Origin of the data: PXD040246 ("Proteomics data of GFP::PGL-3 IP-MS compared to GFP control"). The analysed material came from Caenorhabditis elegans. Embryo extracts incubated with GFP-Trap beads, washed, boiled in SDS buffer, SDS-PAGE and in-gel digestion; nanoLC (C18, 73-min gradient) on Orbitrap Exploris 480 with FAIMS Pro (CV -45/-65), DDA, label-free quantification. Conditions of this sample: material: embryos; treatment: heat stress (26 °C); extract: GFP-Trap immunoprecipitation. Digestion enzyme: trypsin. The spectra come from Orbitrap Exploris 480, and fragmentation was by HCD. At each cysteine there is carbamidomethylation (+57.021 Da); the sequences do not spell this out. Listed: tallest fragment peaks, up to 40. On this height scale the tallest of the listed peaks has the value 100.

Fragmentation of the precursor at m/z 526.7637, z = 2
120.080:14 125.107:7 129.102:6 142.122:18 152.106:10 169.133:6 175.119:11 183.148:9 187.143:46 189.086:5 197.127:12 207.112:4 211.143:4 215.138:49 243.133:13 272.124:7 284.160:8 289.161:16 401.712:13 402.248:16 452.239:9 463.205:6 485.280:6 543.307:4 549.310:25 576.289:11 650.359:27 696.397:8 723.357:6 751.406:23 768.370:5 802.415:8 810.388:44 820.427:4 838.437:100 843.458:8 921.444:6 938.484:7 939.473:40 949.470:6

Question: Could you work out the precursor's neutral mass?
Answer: 1051.513 Da, from (m/z − 1.00728) × 2.

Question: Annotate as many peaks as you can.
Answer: 120.08 (imm. F), 175.12 (y1), 215.14 (a2), 243.13 (b2), 463.21 (y3), 576.29 (y4), 723.36 (y5), 810.39 (y6)

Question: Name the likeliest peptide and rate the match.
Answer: IESFLCQR
Probability correct: 0.99
Next best: n/a

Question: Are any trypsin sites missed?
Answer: Zero.

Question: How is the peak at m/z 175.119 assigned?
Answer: You are looking at y1 at m/z 175.119, which corresponds to the last residue (R), charge 1+.